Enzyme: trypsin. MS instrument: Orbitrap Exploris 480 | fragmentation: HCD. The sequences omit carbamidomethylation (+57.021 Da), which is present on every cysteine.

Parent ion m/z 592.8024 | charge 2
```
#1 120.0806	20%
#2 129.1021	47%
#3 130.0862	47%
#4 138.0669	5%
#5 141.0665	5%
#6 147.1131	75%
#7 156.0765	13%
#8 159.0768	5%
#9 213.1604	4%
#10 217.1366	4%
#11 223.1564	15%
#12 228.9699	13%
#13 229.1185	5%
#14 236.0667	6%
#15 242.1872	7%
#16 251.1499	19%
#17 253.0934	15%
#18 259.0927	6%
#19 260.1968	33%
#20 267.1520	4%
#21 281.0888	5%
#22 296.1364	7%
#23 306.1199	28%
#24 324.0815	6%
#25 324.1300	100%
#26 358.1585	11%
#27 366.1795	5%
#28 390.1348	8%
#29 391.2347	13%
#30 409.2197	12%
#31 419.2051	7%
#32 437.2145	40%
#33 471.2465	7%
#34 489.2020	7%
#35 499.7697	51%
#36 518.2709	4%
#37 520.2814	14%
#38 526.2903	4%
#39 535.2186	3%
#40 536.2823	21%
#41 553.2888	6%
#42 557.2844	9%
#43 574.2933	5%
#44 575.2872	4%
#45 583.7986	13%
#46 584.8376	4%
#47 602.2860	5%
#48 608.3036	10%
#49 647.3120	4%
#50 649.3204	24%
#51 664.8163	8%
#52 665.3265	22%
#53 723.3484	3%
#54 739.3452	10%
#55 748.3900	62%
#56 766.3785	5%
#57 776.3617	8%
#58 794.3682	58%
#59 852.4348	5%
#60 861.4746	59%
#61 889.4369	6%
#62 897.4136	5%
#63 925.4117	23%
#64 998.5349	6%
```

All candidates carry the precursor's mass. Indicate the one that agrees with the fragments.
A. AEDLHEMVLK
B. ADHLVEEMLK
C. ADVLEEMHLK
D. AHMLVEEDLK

Answer: B
The b and y ions that match come to 4 for A, 16 for B, 6 for C and 4 for D.

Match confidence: 99%
Matched peaks:
m/z 324.1300: b3+
m/z 147.1131: y1+
m/z 748.3900: y6+
m/z 861.4746: y7+
m/z 794.3682: b7+
m/z 499.7697: y8++
m/z 130.0862: y1-NH3+
m/z 129.1021: y1-H2O+
m/z 437.2145: b4+
m/z 260.1968: y2+
m/z 306.1199: b3-H2O+
m/z 649.3204: y5+
m/z 925.4117: b8+
m/z 665.3265: b6+
m/z 536.2823: b5+
m/z 251.1499: int. HL
m/z 253.0934: int. DH
m/z 223.1564: int. HL-CO
m/z 520.2814: y4+
m/z 583.7986: p-H2O++
m/z 391.2347: y3+
m/z 409.2197: a4+
m/z 358.1585: int. VEE
m/z 557.2844: y9++
m/z 390.1348: int. EEM
m/z 776.3617: b7-H2O+
m/z 242.1872: y2-H2O+
m/z 296.1364: a3+
m/z 471.2465: int. LVEE
m/z 489.2020: int. VEEM
m/z 419.2051: b4-H2O+
m/z 259.0927: int. EE
m/z 998.5349: y8+
m/z 229.1185: int. VE
m/z 766.3785: a7+
m/z 159.0768: a2+
m/z 366.1795: int. DHL
m/z 897.4136: a8+
m/z 213.1604: int. LV
m/z 518.2709: b5-H2O+
m/z 647.3120: b6-H2O+